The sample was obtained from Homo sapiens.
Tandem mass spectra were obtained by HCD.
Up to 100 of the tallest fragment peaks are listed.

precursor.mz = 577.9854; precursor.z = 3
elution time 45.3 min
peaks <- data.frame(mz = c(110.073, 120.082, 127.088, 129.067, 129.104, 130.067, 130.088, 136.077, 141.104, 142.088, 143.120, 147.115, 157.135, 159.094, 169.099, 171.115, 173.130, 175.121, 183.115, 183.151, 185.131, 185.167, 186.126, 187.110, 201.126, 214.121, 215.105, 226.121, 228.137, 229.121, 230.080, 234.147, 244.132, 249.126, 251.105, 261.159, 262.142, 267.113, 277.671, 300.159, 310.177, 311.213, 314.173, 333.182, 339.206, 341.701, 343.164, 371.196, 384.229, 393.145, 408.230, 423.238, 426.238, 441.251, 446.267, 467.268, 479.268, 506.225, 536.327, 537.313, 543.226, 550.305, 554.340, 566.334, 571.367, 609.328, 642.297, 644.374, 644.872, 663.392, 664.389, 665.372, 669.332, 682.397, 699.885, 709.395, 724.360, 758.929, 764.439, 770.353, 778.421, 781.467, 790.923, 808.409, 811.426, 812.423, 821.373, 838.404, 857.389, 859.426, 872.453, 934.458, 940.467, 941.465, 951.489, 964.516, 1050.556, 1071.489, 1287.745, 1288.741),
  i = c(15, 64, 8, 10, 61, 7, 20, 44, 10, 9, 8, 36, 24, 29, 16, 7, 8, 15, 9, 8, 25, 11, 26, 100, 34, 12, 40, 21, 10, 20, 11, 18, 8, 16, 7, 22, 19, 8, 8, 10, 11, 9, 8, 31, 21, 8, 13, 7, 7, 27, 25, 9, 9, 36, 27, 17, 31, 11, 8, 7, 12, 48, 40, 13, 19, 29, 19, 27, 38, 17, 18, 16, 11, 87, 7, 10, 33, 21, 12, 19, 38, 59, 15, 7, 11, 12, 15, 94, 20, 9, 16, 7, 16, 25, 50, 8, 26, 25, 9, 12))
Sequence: KSPAGLQVLNDYLADK
Chance of being right: 99%
Modifications: none
Chemical formula: C77H126N20O25
Monoisotopic mass: 1730.9203 Da
Mass error: +8.1 ppm
Matched intensity: 44%
From protein: Elongation factor 1-beta (EEF1B2, P24534)
Protein positions: 7-22
Taxon: Homo sapiens
Measured neutral mass: 1730.934 Da
Stretches of unproven order: K1-A4
Assigned peaks: 129.104 y(1)-H2O | 130.088 y(1)-NH3 | 136.077 Y immonium | 147.115 y(1) | 226.121 int PAG | 244.132 y(2)-H2O | 262.142 y(2) | 277.671 b(6)^2+ | 300.159 int LAD | 333.182 y(3) | 339.206 int PAGL | 341.701 b(7)^2+ | 343.164 int LND | 384.229 b(4) | 393.145 int NDY | 423.238 b(5)-H2O | 441.251 b(5) | 446.267 y(4) | 467.268 int PAGLQ | 536.327 b(6)-H2O | 537.313 b(6)-NH3 | 554.340 b(6) | 566.334 int PAGLQV | 609.328 y(5) | 664.389 b(7)-H2O | 665.372 b(7)-NH3 | 682.397 b(7) | 724.360 y(6) | 764.439 b(8)-NH3 | 781.467 b(8) | 821.373 y(7)-NH3 | 838.404 y(7) | 934.458 y(8)-NH3 | 951.489 y(8) | 1050.556 y(9)